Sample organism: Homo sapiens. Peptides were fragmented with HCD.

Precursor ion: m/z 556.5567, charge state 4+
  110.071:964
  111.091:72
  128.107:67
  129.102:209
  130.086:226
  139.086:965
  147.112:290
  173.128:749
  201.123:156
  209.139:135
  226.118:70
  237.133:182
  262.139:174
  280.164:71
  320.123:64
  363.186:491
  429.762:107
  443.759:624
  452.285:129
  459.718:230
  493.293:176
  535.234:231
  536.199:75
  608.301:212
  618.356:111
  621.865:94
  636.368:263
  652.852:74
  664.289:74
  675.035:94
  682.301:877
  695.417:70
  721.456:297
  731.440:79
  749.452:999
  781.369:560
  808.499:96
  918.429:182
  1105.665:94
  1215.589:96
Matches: {"SILQRPLSLPSLHVFGDTDK": "very high, 99%"}
Mods: none
Elemental formula: C100H163N27O30
Calculated mass: 2222.2059 Da
Precursor mass error: -3.7 ppm
Bond coverage: 12 of 19
Organism: Homo sapiens
Residues whose order the peaks leave open: S1-I2, L3-P6, S8-L9, S11-L12, G16-D17
Peak labels:
mz,ion
110.07,imm. H
129.10,y1-H2O
130.09,y1-NH3
147.11,y1
173.13,a2
201.12,b2
209.14,internal-HV-CO
237.13,internal-HV
262.14,y2
320.12,internal-FGD
363.19,y3
459.72,y8^2
535.23,y5
608.30,y11^2
664.29,y6-H2O
675.04,y18^3
682.30,y6
695.42,b6
781.37,y7
808.50,b7
918.43,y8
1105.67,b10
1215.59,y11